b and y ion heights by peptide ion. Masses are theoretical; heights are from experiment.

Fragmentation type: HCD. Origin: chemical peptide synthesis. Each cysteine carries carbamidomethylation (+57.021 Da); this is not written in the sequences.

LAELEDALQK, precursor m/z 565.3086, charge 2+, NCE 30
1016.53 100 [y9]
459.29 25 [y4]
275.17 20 [y2]
147.11 11 [y1]
671.32 11 [b6]
314.17 7 [b3]
742.36 7 [b7]
185.13 2 [b2]
427.26 2 [b4]
556.30 2 [b5]
855.45 2 [b8]
508.77 1 [y9^2]

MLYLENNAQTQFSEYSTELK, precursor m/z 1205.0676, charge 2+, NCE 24
1332.63 100 [y11]
408.20 85 [b3]
1103.53 72 [y9]
1460.69 70 [y12]
956.46 66 [y8]
577.32 62 [y5]
1531.73 56 [y13]
740.38 55 [y6]
1759.81 51 [y15]
1231.58 47 [y10]
1645.77 42 [y14]
650.32 32 [b5]
1888.86 32 [y16]
1083.01 31 [y18^2]
245.13 30 [b2]
949.44 30 [b8]
260.20 27 [y2]
490.29 24 [y4]
869.43 24 [y7]
1001.47 24 [y17^2]
521.28 23 [b4]
1077.50 23 [b9]
878.41 21 [b7]
389.24 18 [y3]
1178.55 18 [b10]
764.36 15 [b6]
1453.68 13 [b12]
147.11 9 [y1]
1306.61 9 [b11]
944.93 6 [y16^2]
880.41 5 [y15^2]
1139.55 5 [y19^2]
1540.71 5 [b13]
1832.82 5 [b15]
1669.75 4 [b14]

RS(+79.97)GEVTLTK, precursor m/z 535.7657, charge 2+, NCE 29
248.16 100 [y2]
147.11 71 [y1]
609.24 27 [b5]
823.37 26 [b7]
324.11 20 [b2]
710.29 20 [b6]
361.24 19 [y3]
462.71 16 [b8^2]
462.29 14 [y4]
924.42 14 [b8]
355.65 12 [b6^2]
747.42 12 [y7]
510.17 8 [b4]
914.42 8 [y8]
561.36 7 [y5]

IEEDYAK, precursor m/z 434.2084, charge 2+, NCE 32
754.33 100 [y6]
625.28 62 [y5]
381.21 38 [y3]
218.15 35 [y2]
147.11 25 [y1]
243.13 24 [b2]
496.24 20 [y4]

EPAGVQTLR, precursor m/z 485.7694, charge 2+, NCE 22
517.31 100 [y4]
389.25 29 [y3]
372.72 28 [y7^2]
744.44 18 [y7]
673.40 17 [y6]
616.38 11 [y5]
175.12 9 [y1]
288.20 7 [y2]
421.25 7 [y8^2]
308.69 3 [y5^2]
337.20 3 [y6^2]
259.16 1 [y4^2]

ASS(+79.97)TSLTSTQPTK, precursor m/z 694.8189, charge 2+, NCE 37
345.21 100 [y3]
762.40 81 [y7]
661.35 38 [y6]
962.52 28 [y9]
147.11 27 [y1]
875.48 25 [y8]
574.32 13 [y5]
159.08 12 [b2]
248.16 12 [y2]
473.27 7 [y4]
1063.56 6 [y10]
326.07 3 [b3]